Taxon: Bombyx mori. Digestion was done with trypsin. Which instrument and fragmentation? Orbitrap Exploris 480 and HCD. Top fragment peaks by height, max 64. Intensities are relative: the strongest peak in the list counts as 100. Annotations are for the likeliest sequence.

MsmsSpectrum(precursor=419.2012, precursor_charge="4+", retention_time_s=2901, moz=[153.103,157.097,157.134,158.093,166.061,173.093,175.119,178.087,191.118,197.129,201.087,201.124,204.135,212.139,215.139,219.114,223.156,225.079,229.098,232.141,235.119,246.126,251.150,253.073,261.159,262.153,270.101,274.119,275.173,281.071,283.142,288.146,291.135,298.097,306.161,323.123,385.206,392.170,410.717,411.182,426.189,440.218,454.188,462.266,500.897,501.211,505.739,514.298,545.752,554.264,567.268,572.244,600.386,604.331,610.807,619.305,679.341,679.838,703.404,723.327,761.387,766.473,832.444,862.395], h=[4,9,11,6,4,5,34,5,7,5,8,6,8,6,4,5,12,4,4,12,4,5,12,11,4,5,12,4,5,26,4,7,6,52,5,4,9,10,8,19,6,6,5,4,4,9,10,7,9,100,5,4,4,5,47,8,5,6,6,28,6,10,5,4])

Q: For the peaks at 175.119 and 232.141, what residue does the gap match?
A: Measured gap 57.022 versus residue mass 57.021: a match to glycine (G).

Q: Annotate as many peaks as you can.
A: 175.12 [y1] | 232.14 [y2] | 392.17 [y3] | 723.33 [y6] | 440.22 [y7++] | 505.74 [y8++] | 554.26 [y9++] | 610.81 [y10++] | 679.34 [y11++] | 157.10 [b2] | 454.19 [b4] | 567.27 [b5] | 158.09 [y1-NH3] | 862.40 [y7-NH3] | 545.75 [y9-NH3++] | 426.19 [a4] | 223.16 [int. HL-CO] | 251.15 [int. HL] | 270.10 [int. C(+57.02)H-CO] | 298.10 [int. C(+57.02)H] | 385.21 [int. PMR] | 411.18 [int. C(+57.02)HL] | 679.84 [y11++ isotope]

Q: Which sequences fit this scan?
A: GVC(+57.02)HLPMRPAYC(+57.02)GR, confident, 99%

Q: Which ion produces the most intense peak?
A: The signal at m/z 554.264 is annotated y9++: the last 9 residues (PMRPAYCGR), charge 2+.